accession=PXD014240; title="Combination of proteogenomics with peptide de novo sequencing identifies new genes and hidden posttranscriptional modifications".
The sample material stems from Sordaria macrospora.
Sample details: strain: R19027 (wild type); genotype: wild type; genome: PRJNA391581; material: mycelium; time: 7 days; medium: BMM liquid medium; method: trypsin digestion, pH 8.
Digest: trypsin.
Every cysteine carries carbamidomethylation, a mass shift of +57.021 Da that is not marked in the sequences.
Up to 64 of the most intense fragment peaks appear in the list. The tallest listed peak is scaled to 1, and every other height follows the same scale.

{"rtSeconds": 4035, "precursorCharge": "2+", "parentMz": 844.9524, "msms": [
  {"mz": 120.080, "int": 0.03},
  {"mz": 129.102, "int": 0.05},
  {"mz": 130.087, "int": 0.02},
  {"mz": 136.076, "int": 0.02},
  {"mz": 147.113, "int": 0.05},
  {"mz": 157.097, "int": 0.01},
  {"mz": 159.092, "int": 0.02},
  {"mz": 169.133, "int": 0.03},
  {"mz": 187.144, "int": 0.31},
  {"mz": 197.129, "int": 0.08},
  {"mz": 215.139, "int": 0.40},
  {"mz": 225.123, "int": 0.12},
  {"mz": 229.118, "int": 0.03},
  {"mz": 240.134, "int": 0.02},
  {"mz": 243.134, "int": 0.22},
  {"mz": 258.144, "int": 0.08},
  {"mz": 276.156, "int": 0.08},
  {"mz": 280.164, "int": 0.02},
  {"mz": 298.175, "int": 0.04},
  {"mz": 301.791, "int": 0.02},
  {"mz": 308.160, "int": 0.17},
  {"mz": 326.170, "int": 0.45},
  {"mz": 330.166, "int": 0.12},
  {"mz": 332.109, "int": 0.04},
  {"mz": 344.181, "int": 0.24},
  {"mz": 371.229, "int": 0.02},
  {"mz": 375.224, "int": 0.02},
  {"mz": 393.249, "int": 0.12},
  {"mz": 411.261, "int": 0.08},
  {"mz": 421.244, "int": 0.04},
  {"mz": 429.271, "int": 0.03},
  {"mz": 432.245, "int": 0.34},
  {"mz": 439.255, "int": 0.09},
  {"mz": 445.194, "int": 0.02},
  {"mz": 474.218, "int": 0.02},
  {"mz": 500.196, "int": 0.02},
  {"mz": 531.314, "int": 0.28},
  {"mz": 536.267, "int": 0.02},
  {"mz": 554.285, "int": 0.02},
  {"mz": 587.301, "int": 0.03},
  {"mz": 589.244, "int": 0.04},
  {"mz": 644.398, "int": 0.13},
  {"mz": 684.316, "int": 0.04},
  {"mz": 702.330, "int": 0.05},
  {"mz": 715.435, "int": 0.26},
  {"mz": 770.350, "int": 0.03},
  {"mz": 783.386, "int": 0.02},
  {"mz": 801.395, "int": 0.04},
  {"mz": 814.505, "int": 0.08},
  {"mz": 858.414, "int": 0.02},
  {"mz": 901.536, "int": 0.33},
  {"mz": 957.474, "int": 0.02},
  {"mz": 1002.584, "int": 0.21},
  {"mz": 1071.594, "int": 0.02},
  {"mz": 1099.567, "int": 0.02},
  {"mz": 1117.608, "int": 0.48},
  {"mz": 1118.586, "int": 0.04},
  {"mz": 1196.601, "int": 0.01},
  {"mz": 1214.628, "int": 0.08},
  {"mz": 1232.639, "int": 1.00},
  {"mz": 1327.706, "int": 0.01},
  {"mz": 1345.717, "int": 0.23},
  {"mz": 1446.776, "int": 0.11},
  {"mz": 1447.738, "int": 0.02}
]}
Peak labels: 147.113 y1 +K, 276.156 y2 +E, 375.224 y3 +V, 432.245 y4 +G, 531.314 y5 +V, 644.398 y6 +I, 715.435 y7 +A, 814.505 y8 +V, 901.536 y9 +S, 1002.584 y10 +T, 1117.608 y11 +N[+0.9840], 1232.639 y12 +D, 1345.717 y13 +I, 1446.776 y14 +T, 243.134 b2 +EL, 344.181 b3 +T, 129.102 y1-18, 130.087 y1-17, 258.144 y2-18, 1214.628 y12-18, 1327.706 y13-18, 225.123 b2-18, 326.170 b3-18, 439.255 b4-18, 554.285 b5-18, 770.350 b7-18, 215.139 a2, 157.097 internal-VG, 229.118 internal-ID, 330.166 internal-TID, 332.109 internal-DN[+0.9840]T, 371.229 internal-SVAI, 445.194 internal-TIDN[+0.9840]
Ranked matches:
#1 ELTIDN[+0.9840]TSVAIVGVEK: very strong
Mods: deamidation on N6; Bond coverage: 14 of 15; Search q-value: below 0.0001; From protein: Proteasome subunit alpha type (SMACR_06621, A0A8S8ZIE7); Taxon: Sordaria macrospora; Measured neutral mass: 1687.890 Da; Order taken from the database: E1-L2